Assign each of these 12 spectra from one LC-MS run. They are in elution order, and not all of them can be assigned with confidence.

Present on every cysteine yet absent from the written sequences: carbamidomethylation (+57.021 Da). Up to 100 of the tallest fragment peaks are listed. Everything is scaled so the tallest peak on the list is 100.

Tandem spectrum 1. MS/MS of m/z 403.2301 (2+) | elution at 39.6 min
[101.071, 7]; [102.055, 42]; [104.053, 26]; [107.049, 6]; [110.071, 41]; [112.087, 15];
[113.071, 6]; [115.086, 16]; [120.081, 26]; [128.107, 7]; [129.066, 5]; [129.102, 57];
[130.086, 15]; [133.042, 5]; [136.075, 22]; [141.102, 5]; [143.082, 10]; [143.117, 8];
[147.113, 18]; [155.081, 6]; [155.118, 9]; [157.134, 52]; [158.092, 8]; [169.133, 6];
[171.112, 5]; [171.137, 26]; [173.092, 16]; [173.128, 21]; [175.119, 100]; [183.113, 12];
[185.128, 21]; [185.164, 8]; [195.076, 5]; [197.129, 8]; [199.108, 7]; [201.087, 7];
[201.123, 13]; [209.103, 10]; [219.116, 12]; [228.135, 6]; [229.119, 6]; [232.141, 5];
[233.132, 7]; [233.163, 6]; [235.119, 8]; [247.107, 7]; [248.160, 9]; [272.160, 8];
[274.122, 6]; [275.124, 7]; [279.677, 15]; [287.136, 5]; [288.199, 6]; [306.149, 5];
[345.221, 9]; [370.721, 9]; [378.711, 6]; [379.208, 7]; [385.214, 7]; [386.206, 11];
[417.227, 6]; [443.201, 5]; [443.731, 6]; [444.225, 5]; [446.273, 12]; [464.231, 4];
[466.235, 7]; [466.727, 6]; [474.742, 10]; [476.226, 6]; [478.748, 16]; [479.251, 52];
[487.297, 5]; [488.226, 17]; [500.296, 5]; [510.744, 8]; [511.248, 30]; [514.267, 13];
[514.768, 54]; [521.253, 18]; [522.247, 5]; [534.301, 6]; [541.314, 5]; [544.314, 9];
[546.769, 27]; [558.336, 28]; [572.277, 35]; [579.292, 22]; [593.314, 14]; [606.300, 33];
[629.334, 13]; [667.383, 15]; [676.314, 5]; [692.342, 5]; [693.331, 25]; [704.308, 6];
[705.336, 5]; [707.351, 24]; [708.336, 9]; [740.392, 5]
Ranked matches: unknown

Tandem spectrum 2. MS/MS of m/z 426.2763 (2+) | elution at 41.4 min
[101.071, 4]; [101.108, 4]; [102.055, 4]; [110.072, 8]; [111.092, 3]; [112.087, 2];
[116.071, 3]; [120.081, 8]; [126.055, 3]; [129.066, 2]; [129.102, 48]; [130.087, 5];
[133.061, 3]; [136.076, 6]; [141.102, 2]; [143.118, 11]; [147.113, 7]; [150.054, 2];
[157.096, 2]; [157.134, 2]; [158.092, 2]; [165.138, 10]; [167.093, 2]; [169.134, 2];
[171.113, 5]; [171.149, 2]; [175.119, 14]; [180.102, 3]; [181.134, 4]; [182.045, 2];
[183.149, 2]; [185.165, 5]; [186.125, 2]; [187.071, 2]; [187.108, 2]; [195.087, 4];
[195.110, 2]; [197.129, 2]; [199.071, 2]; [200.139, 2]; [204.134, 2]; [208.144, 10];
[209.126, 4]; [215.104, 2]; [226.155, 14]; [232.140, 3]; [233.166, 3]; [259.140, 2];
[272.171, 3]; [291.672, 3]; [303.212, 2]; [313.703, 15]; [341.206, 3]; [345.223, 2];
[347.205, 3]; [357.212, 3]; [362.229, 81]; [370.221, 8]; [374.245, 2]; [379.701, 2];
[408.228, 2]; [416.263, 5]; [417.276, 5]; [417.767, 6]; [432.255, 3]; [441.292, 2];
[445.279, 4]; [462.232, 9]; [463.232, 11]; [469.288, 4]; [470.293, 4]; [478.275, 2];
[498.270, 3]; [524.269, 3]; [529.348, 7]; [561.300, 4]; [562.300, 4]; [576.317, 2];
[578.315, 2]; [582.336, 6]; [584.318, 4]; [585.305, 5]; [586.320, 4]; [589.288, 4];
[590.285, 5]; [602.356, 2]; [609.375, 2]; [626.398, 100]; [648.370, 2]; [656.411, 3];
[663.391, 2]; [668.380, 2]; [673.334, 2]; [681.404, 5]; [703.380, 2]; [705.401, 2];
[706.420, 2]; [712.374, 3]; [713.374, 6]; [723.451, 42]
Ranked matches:
* KPPLAGIR (0.95)
Modified residues: none
Formula: C39H70N12O9
Precursor error: -1.0 ppm
Bonds covered: 6 of 7
Ions assigned: y1 175.12, y3 345.22, y4 416.26, y5 529.35, y6 626.40, y6²⁺ 313.70, y7 723.45, y7²⁺ 362.23, b2 226.16, y1-NH3 158.09, y6-NH3 609.38, y7-NH3 706.42, b2-H2O 208.14, b2-NH3 209.13, a1 101.11, parent-H2O²⁺ 417.28, parent-NH3²⁺ 417.77, internal-AG-CO 101.07, internal-AG 129.07, internal-GI-CO 143.12, internal-GI 171.11, immonium R-NH3 112.09
Apparently also in the isolation window: RGGVVDQVDATR, charge 3, m/z 424.89; its peaks: y3 347.21, b4 370.22, y4 462.23, b5 469.29, y5 561.30, b6 584.32, b7 712.37

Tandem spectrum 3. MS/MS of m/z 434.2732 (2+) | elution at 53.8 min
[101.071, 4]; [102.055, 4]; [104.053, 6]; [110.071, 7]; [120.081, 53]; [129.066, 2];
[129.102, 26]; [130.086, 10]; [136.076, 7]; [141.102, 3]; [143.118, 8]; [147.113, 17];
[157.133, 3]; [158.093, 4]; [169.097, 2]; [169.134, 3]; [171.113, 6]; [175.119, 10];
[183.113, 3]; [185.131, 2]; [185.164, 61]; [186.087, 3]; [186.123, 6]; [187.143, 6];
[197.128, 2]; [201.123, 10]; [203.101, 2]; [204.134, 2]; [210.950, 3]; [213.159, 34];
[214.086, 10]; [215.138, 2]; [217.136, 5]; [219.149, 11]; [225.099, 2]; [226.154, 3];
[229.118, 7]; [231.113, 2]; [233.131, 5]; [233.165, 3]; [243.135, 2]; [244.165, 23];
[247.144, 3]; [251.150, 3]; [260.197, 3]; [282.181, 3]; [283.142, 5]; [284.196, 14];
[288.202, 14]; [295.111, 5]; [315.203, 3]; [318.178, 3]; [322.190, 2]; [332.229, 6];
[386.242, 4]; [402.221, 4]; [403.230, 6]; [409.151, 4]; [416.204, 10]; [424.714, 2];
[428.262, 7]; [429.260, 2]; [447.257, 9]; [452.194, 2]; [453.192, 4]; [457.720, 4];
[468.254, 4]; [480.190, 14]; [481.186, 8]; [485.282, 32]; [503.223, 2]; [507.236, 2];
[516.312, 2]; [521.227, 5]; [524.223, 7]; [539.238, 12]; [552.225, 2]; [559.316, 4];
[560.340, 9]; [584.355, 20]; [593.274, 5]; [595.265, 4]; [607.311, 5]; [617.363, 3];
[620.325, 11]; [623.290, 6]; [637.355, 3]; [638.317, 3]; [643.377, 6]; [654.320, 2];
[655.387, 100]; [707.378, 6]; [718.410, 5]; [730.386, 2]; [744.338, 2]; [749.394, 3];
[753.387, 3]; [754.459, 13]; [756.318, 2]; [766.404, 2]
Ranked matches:
* IVAVGPGVR (0.95)
Modified residues: none
Formula: C39H70N12O10
Precursor error: -2.2 ppm
Bonds covered: 6 of 8
Ions assigned: y1 175.12, y4 428.26, y5 485.28, y6 584.36, y7 655.39, y8 754.46, b2 213.16, b3 284.20, y1-NH3 158.09, y5-NH3 468.25, a2 185.16
Apparently also in the isolation window: FM(ox)NAIM(ox)LDGKK, charge 3, m/z 433.89; its peaks: y1 147.11, b2 295.11, y3 332.23, b3 409.15, y4 447.26, b4 480.19, y5 560.34, b5 593.27, y6 707.38

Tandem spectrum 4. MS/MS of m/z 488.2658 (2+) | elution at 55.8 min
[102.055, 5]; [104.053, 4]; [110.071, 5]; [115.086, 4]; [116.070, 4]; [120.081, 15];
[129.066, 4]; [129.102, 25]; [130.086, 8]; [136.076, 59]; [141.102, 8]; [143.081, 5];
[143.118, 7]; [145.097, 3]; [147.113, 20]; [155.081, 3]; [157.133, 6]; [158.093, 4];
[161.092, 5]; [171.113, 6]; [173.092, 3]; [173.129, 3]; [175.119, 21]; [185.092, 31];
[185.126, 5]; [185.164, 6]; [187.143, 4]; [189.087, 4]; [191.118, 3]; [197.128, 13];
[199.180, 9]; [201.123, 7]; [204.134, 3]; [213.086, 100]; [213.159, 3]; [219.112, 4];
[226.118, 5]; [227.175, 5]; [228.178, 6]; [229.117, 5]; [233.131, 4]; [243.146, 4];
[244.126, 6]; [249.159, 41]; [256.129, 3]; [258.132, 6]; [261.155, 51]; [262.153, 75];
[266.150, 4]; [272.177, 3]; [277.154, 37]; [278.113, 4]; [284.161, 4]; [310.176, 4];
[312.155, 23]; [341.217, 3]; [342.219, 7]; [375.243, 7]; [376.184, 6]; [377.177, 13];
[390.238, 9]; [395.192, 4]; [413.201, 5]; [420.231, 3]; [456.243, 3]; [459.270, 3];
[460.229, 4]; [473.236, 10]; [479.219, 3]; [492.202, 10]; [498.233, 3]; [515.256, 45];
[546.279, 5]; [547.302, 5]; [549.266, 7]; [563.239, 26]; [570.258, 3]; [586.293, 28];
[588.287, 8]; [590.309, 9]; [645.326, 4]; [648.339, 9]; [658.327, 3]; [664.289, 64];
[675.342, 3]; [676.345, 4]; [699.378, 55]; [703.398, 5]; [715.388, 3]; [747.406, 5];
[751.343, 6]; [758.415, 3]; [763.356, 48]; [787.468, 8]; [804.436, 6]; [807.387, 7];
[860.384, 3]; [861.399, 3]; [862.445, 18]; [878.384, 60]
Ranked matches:
* IYLAPGGER (0.85)
Modified residues: none
Formula: C44H70N12O13
Precursor error: -1.5 ppm
Bonds covered: 5 of 8
Ions assigned: y1 175.12, y5 515.26, y5²⁺ 258.13, y6 586.29, y7 699.38, y8 862.45, b2 277.15, b3 390.24, y1-NH3 158.09, y5-NH3 498.23, a2 249.16, internal-APG 226.12, immonium E 102.06, immonium Y 136.08

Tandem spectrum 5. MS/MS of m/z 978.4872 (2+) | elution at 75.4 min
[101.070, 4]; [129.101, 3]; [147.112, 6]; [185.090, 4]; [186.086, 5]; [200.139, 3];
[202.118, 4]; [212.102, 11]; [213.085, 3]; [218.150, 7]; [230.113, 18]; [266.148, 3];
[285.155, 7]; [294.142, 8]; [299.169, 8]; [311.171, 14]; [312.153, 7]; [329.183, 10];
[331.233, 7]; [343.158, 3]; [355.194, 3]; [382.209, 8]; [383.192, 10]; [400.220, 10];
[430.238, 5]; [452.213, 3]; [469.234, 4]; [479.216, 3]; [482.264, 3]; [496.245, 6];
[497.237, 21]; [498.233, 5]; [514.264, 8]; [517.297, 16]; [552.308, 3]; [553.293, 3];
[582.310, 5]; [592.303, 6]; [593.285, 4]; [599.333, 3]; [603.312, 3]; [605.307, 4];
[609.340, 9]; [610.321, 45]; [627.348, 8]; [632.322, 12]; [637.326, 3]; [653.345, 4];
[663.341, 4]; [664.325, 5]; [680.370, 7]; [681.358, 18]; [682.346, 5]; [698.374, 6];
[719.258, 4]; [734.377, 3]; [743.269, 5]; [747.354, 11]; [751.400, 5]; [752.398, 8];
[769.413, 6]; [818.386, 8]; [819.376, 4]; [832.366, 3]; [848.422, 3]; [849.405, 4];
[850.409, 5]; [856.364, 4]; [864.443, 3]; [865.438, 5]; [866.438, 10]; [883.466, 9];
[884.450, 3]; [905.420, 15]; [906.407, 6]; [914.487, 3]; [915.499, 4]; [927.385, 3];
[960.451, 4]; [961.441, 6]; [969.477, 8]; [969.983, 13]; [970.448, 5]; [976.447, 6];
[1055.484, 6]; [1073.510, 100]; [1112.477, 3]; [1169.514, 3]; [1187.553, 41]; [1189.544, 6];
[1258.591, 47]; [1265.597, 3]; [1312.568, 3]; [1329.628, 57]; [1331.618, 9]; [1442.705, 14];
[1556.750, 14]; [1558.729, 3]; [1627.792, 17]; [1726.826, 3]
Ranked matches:
* QTVANLAANPASADDGELAK (0.95)
Modified residues: none
Formula: C81H134N24O32
Precursor error: +0.1 ppm
Bonds covered: 17 of 19
Ions assigned: y1 147.11, y2 218.15, y3 331.23, y5 517.30, y6 632.32, y7 747.35, y8 818.39, y9 905.42, y10 976.45, y11 1073.51, y12 1187.55, y13 1258.59, y14 1329.63, y15 1442.71, y16 1556.75, y17 1627.79, b2 230.11, b3 329.18, b4 400.22, b5 514.26, b6 627.35, b7 698.37, b8 769.41, b9 883.47, y1-H2O 129.10, y2-H2O 200.14, y11-H2O 1055.48, b2-H2O 212.10, b2-NH3 213.09, b3-H2O 311.17, b3-NH3 312.15, b4-H2O 382.21, b4-NH3 383.19, b5-H2O 496.25, b5-NH3 497.24, b6-H2O 609.34, b6-NH3 610.32, b7-H2O 680.37, b7-NH3 681.36, b8-H2O 751.40, b8-NH3 752.40, b9-H2O 865.44, b9-NH3 866.44, a1 101.07, a2 202.12, parent-H2O²⁺ 969.48, parent-NH3²⁺ 969.98, internal-AN 186.09, internal-VAN 285.16, internal-ANL 299.17

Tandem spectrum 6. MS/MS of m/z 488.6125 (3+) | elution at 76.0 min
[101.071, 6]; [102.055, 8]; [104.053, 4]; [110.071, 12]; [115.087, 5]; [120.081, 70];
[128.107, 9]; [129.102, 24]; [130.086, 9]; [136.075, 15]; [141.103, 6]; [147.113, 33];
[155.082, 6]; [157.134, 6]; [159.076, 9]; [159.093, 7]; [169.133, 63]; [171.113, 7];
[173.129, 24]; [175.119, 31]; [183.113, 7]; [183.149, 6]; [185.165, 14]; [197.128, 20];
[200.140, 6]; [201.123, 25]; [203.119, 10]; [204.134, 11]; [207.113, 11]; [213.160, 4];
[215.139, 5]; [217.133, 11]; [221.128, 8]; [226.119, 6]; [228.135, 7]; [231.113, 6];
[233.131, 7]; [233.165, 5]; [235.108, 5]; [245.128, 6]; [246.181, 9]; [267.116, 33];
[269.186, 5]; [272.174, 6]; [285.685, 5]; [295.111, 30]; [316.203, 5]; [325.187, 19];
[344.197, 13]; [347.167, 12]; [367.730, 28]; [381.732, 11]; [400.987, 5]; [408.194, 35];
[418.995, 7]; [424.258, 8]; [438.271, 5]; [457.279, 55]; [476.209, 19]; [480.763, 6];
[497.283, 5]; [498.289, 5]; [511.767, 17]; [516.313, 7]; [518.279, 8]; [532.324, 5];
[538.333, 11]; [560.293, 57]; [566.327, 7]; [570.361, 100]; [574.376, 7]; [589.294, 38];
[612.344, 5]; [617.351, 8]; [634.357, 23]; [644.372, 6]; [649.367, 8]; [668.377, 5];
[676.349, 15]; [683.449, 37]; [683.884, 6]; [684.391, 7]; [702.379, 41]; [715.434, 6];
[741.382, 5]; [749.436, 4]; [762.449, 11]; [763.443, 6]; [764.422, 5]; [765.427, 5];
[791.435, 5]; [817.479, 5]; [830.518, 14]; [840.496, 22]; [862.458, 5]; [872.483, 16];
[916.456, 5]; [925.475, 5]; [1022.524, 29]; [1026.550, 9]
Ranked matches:
* KAAKATAGTAM(ox)TVVK (0.50)
Ions assigned: y1 147.11, y2 246.18, y3²⁺ 173.13, b2 200.14, b12²⁺ 560.29, y1-H2O 129.10, y1-NH3 130.09, y4-NH3²⁺ 215.14, b2-NH3 183.11, immonium M 104.05
Apparently also in the isolation window: M(ox)FLPQVVK, charge 2, m/z 489.28; its peaks: b2 295.11, b3 408.19, y5 570.36, y6 683.45, y7 830.52

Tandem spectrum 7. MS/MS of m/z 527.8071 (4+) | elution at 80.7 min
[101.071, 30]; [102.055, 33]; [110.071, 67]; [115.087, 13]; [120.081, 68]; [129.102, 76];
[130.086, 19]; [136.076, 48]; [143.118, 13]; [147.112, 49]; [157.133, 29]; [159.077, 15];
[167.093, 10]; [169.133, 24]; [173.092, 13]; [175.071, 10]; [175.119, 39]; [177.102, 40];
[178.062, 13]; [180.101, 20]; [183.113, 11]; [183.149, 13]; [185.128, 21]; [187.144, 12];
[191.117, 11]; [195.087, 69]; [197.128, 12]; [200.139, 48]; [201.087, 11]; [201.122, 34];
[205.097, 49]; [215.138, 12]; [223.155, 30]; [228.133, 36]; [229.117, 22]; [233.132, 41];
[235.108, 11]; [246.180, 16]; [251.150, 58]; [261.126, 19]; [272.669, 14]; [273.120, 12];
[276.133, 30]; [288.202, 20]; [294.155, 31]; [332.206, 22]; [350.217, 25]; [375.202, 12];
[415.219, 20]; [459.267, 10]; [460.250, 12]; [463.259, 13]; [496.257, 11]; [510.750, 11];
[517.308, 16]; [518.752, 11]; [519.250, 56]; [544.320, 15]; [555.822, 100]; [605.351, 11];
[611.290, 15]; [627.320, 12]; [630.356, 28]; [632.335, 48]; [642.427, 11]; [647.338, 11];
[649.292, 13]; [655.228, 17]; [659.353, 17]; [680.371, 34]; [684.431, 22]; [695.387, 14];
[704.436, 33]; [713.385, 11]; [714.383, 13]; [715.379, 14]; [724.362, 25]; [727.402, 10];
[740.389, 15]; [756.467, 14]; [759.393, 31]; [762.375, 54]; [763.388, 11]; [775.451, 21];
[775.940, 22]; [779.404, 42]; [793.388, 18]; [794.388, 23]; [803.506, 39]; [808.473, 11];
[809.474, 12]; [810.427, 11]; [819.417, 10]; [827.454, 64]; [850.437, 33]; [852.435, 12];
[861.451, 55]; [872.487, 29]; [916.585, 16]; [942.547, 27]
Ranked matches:
* M(ox)LGLKPDKVPQLLDVNRR (0.60)
Ions assigned: y1 175.12, y4²⁺ 272.67, y5 659.35, y9²⁺ 555.82, y10²⁺ 605.35, y13²⁺ 775.45, y13³⁺ 517.31, b2 261.13, b2-CH4SO 197.13, a2 233.13, immonium Q 101.07
Apparently also in the isolation window: HLVPFTIVK, charge 2, m/z 527.32; its peaks: y1 147.11, y2 246.18, b2 251.15, b3 350.22, b6 695.39, y6 704.44, y7 803.51, b7 808.47, y8 916.59

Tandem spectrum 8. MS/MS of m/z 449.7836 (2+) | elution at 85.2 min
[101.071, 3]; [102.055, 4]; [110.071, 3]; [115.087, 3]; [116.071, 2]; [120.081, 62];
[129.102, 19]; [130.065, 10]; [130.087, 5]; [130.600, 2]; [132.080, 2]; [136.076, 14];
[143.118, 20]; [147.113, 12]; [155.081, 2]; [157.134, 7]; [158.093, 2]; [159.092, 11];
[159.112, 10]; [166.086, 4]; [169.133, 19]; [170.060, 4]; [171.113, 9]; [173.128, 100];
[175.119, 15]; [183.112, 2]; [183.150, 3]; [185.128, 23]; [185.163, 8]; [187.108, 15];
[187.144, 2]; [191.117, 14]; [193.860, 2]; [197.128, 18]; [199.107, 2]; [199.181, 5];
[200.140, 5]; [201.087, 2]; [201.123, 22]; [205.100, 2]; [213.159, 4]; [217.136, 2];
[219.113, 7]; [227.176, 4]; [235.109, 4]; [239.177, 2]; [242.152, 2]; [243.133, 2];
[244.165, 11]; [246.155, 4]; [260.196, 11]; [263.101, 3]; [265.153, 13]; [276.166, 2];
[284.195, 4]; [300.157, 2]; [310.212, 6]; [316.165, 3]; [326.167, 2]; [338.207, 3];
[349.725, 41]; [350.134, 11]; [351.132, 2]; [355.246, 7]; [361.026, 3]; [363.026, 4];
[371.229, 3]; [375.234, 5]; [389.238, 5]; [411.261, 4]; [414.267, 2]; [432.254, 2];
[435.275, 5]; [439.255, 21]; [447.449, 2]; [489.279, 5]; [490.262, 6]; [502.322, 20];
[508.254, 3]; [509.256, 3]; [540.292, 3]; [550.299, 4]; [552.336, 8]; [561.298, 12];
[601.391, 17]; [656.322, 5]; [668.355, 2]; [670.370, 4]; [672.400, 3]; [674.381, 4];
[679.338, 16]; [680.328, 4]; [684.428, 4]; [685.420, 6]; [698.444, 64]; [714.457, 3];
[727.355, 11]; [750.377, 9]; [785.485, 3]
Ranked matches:
* SLPVLEIK (0.95)
Modified residues: none
Formula: C42H75N9O12
Precursor error: -1.0 ppm
Bonds covered: 6 of 7
Ions assigned: y1 147.11, y2 260.20, y3 389.24, y4 502.32, y5 601.39, y6 698.44, y6²⁺ 349.73, b2 201.12, y1-H2O 129.10, y1-NH3 130.09, y3-H2O 371.23, b2-H2O 183.11, a2 173.13, internal-LPV 310.21, internal-PVLE 439.26, internal-PVLEI 552.34, immonium E 102.06

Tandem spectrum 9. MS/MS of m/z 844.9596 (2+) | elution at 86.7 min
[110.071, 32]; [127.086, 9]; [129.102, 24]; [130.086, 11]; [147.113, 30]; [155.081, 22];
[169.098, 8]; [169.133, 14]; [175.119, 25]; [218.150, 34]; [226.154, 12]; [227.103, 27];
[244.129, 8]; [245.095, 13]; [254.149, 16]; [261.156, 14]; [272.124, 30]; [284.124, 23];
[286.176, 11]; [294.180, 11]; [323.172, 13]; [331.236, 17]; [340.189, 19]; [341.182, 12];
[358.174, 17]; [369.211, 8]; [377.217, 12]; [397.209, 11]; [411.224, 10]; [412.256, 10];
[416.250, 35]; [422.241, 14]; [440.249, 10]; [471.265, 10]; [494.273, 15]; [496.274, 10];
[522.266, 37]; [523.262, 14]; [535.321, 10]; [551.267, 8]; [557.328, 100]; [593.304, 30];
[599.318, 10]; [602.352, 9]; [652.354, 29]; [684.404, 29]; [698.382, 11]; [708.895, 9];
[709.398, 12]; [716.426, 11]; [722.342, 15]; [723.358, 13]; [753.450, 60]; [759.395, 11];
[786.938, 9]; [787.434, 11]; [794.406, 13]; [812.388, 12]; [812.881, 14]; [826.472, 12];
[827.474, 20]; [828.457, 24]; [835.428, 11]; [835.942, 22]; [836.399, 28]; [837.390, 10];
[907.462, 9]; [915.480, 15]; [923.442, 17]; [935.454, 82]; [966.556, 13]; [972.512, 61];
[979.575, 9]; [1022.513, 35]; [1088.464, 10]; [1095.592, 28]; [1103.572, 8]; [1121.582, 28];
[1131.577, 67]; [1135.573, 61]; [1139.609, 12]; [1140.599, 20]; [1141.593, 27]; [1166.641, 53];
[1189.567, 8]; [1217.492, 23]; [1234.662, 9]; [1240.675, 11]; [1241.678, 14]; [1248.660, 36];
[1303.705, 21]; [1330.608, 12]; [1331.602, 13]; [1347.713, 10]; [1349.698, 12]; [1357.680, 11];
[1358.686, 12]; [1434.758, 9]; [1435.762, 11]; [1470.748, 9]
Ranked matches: unknown
A peptide near this m/z would explain some peaks: DGVLHAENVPVPEIAK, charge 2, m/z 844.46; its peaks: y1 147.11, y2 218.15, b3 272.12, y3 331.24, b5 522.27, y5 557.33, b6 593.30, b7 722.34, y7 753.45, b9 935.45, y9 966.56, b11 1131.58, y11 1166.64, y12 1303.71, b13 1357.68

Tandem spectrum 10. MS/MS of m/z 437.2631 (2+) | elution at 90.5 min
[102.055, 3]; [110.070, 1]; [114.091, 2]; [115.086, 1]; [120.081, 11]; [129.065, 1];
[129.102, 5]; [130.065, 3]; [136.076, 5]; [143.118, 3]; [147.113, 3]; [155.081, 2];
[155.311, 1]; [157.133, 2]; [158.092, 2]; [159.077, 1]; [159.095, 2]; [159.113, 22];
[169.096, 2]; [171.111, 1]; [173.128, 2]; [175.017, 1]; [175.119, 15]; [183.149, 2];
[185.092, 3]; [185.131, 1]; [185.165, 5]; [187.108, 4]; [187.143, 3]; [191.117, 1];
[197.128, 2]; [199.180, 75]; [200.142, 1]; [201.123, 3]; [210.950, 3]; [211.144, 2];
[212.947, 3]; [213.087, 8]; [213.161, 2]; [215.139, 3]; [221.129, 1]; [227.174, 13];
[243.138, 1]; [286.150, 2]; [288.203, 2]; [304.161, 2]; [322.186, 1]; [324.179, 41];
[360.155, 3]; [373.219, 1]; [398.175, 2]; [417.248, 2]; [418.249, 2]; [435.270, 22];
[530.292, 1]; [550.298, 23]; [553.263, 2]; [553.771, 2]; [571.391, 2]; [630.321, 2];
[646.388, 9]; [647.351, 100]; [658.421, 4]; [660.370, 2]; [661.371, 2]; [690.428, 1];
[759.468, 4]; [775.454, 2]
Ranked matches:
* LIPDFIR (0.85)
Modified residues: none
Formula: C42H68N10O10
Precursor error: -0.4 ppm
Bonds covered: 5 of 6
Ions assigned: y1 175.12, y2 288.20, y3 435.27, y4 550.30, y5 647.35, y5²⁺ 324.18, b2 227.17, y1-NH3 158.09, y3-NH3 418.25, y5-NH3 630.32, a2 199.18, internal-IP-CO 183.15, internal-PD-CO 185.09, internal-IP 211.14, internal-PD 213.09, internal-PDF 360.16, immonium F 120.08

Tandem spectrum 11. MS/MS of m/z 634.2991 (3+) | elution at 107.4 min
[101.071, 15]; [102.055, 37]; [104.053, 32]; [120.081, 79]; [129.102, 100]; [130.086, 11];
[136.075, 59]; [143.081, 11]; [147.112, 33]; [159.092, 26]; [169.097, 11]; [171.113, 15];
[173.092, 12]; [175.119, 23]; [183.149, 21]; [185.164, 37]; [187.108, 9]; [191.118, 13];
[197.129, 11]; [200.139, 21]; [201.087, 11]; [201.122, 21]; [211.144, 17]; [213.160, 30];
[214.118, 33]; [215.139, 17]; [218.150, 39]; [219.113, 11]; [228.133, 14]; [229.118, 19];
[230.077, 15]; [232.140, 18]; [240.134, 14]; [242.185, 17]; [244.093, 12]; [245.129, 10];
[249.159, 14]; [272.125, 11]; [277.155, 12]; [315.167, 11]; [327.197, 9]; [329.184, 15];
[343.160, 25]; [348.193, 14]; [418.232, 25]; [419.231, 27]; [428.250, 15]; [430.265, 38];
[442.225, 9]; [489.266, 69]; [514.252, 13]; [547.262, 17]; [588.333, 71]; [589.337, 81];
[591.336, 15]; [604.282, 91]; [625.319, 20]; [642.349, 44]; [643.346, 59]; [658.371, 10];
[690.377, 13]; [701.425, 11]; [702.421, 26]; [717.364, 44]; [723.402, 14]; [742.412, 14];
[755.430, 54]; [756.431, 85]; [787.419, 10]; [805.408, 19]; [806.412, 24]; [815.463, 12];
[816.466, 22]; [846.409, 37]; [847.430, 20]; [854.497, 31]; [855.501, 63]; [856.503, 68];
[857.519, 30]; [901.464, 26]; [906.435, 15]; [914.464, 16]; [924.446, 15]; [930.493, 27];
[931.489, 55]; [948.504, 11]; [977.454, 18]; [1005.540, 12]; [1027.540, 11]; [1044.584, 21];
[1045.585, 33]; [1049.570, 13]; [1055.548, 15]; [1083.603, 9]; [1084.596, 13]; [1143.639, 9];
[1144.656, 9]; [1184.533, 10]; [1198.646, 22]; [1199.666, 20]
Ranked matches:
* EKELGGYFMELGGWER (0.90)
Modified residues: none
Formula: C86H125N21O26S
Precursor error: -3.7 ppm
Bonds covered: 6 of 15
Ions assigned: y1 175.12, y4 547.26, y5 604.28, y6 717.36, y7 846.41, y8 977.45, b8 924.45, b10 1184.53, b2-H2O 240.13, b8-H2O 906.44, a1 102.06, internal-LGG 228.13, immonium M 104.05, immonium F 120.08, immonium Y 136.08, immonium W 159.09
Apparently also in the isolation window: IKADDVIVIDNLVAAEAK, charge 3, m/z 633.03; its peaks: y1 147.11, y2 218.15, b2 242.19, y4 418.23, b4 428.25, y5 489.27, y6 588.33, b6 642.35, b7 755.43, y8 815.46, b8 854.50, y9 930.49

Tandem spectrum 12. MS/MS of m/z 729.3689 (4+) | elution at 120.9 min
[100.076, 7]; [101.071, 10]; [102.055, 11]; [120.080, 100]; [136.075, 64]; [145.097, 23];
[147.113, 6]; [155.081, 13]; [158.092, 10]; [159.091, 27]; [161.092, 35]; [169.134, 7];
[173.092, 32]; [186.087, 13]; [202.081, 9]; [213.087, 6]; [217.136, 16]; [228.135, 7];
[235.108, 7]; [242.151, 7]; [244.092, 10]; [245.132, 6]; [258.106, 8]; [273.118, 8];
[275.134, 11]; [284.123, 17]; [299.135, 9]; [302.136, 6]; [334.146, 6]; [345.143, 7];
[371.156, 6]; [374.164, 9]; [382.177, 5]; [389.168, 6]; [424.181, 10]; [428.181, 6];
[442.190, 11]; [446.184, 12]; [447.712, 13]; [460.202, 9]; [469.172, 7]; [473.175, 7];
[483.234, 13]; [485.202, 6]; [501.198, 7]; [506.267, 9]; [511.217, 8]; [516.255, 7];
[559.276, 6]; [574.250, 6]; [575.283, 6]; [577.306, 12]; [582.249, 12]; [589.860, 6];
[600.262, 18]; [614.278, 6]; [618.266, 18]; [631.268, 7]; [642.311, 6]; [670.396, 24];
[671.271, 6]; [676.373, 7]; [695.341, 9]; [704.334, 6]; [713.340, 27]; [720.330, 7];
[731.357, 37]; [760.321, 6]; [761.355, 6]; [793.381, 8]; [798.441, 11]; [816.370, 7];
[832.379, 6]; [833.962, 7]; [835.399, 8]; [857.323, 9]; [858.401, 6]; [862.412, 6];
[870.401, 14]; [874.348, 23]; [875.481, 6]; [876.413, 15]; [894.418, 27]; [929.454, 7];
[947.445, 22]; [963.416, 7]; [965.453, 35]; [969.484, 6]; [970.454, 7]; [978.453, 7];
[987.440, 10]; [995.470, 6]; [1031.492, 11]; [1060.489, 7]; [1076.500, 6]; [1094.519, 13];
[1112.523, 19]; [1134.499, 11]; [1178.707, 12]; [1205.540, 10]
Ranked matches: no peptide assigned

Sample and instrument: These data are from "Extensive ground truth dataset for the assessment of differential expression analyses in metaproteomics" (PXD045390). Digestion enzyme: trypsin. Mass spectrometer: Orbitrap Exploris 480. Fragmentation method: HCD.